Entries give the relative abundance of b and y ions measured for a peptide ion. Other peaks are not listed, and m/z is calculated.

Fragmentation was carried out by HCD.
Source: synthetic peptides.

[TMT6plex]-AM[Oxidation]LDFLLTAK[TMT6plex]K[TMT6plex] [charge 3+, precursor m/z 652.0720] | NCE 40
-----
301.207 ... 804 b1
367.270 ... 107 y2(2+)
376.276 ... 821 y1
402.789 ... 447 y3(2+)
448.243 ... 179 b2
453.313 ... 554 y4(2+)
509.855 ... 447 y5(2+)
561.327 ... 54 b3
566.397 ... 214 y6(2+)
639.931 ... 946 y7(2+)
676.354 ... 464 b4
697.445 ... 339 y8(2+)
733.534 ... 357 y2
753.987 ... 268 y9(2+)
804.571 ... 518 y3
823.422 ... 303 b5
905.618 ... 1000 y4
936.506 ... 179 b6
1018.703 ... 643 y5
1131.786 ... 250 y6
1278.855 ... 125 y7
1393.882 ... 125 y8
1506.966 ... 107 y9
1578.933 ... 232 b10
-----

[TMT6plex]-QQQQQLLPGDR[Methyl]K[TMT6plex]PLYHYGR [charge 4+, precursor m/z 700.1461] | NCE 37
-----
175.119 ... 170 y1
358.229 ... 190 b1
478.284 ... 240 y9(3+)
486.287 ... 300 b2
567.984 ... 180 y12(3+)
605.679 ... 60 y13(3+)
614.346 ... 370 b3
631.864 ... 60 y8(2+)
643.374 ... 30 y14(3+)
716.922 ... 150 y9(2+)
728.746 ... 30 y16(3+)
742.405 ... 260 b4
814.119 ... 40 y18(3+)
851.473 ... 1000 y12(2+)
870.463 ... 350 b5
875.155 ... 120 b18(3+)
905.463 ... 40 y7
908.015 ... 190 y13(2+)
964.557 ... 190 y14(2+)
983.547 ... 160 b6
1028.586 ... 110 y15(2+)
1092.616 ... 50 y16(2+)
1096.631 ... 80 b7
-----

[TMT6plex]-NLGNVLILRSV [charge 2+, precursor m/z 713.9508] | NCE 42
-----
118.086 ... 20 y1
205.118 ... 90 y2
344.213 ... 720 b1
361.219 ... 120 y3
457.297 ... 250 b2
474.303 ... 130 y4
514.319 ... 180 b3
587.388 ... 100 y5
611.895 ... 140 b9(2+)
628.362 ... 1000 b4
655.411 ... 50 b10(2+)
700.472 ... 150 y6
727.430 ... 920 b5
799.540 ... 70 y7
840.514 ... 740 b6
913.583 ... 40 y8
953.598 ... 210 b7
970.604 ... 220 y9
1066.682 ... 60 b8
1083.688 ... 190 y10
-----

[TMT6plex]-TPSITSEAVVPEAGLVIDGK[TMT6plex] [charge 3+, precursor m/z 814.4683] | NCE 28
-----
331.218 ... 25 b1
376.276 ... 75 y1
433.297 ... 500 y2
548.324 ... 413 y3
614.361 ... 675 y10(2+)
628.387 ... 100 b4
661.408 ... 687 y4
663.895 ... 88 y11(2+)
729.434 ... 113 b5
760.477 ... 375 y5
816.466 ... 25 b6
873.561 ... 75 y6
930.582 ... 263 y7
945.509 ... 88 b7
1001.619 ... 62 y8
1016.546 ... 325 b8
1115.615 ... 338 b9
1130.662 ... 25 y9
1214.683 ... 1000 b10
1227.715 ... 938 y10
1326.783 ... 50 y11
1440.778 ... 13 b12
-----